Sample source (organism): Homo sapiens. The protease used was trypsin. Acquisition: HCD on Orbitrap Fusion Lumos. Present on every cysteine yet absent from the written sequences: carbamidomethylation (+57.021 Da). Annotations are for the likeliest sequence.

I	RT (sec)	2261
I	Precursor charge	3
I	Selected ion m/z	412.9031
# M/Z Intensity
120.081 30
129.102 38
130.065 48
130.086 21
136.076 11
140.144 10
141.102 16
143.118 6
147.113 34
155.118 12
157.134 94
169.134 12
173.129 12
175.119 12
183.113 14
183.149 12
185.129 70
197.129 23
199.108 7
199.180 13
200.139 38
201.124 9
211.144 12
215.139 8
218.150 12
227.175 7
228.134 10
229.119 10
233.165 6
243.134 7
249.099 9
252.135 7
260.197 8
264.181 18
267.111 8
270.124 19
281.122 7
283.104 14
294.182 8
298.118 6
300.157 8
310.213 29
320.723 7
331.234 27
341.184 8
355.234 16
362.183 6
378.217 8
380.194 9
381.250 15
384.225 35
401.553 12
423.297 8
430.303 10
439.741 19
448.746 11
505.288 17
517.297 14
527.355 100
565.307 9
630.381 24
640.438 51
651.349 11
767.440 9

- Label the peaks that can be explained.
  147.113 y1, 260.197 y2, 517.297 y4, 630.381 y5, 767.440 y6, 384.225 y6²⁺, 448.746 y7²⁺, 505.288 y8²⁺, 228.134 b2, 129.102 y1-H2O, 130.086 y1-NH3, 439.741 y7-H2O²⁺, 200.139 a2, 362.183 internal LEH-H2O, 380.194 internal LEH

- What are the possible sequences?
  NILEHLEQLK
How sure: 0.99

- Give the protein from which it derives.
  Isoform 2 of H(+)/Cl(-) exchange transporter 3 (CLCN3, P51790-2), residues 799 to 808.